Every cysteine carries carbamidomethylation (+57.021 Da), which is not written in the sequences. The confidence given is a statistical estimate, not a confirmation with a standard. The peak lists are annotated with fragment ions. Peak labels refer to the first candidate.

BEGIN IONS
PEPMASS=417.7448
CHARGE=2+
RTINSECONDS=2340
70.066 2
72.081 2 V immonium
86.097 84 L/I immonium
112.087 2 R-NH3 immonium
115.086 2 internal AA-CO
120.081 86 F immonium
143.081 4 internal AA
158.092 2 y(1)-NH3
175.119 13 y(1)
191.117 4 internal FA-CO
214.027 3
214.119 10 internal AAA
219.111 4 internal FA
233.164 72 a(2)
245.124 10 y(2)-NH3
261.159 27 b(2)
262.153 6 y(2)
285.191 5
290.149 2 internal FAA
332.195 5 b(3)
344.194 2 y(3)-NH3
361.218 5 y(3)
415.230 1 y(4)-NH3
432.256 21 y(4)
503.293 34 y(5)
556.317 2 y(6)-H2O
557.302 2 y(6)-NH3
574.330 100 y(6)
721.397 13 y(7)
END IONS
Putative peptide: LFAAAVSR
Conf.: almost certain
Other possibilities: none found
Theoretical neutral mass: 833.4759 Da | Precursor error: -1.1 ppm | Bonds covered: 7 of 7 | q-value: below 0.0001 | Order not shown by the fragments: none

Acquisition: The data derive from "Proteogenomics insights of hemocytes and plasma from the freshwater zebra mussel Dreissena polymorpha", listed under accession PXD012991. The sample analysed here came from Dreissena polymorpha. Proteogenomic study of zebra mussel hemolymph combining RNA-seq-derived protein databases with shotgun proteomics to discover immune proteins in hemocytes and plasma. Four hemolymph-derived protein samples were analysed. The peptides result from digestion with trypsin. Acquisition was done on Q Exactive.